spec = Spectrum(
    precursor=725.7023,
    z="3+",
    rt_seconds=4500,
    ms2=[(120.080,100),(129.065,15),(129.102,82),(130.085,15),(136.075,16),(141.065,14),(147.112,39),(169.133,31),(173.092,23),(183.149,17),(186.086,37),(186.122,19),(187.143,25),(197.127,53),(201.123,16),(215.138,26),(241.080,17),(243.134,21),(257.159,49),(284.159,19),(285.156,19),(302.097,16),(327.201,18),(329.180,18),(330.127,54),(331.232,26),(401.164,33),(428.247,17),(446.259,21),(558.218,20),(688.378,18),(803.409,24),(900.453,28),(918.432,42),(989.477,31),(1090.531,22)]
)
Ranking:
* GAGVTLNVLEMTADDLEN(+0.98)ALK | 98%
Modified residues: deamidation on N18
Elemental formula: C92H155N23O35S
Calculated monoisotopic mass: 2174.0777 Da
Observed mass: 2174.085 Da
Stretches of unproven order: G1-A2, T5-M11, L16-E17, A19-L20
Fragment annotation: 129.102 (y1-H2O); 257.159 (a4); 918.432 (y8); 147.112 (y1); 186.086 (b3); 989.477 (y9); 331.232 (y3); 803.409 (y7); 1090.531 (y10); 446.259 (y4); 285.156 (b4); 688.378 (y6); 327.201 (int LNV); 329.180 (int TLN); 428.247 (y4-H2O); 302.097 (int ADD); 130.085 (y1-NH3); 129.065 (b2)

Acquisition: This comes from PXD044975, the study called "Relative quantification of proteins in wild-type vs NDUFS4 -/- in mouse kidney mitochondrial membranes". The biological material was derived from Mus musculus. Experimental condition: material: kidney mitochondrial membranes; genotype: Ndufs4 knockout (-/-); health: Leigh syndrome model; time: age 4-5 weeks. Protein cleavage by trypsin. Instrument and fragmentation method: Q Exactive HF, HCD.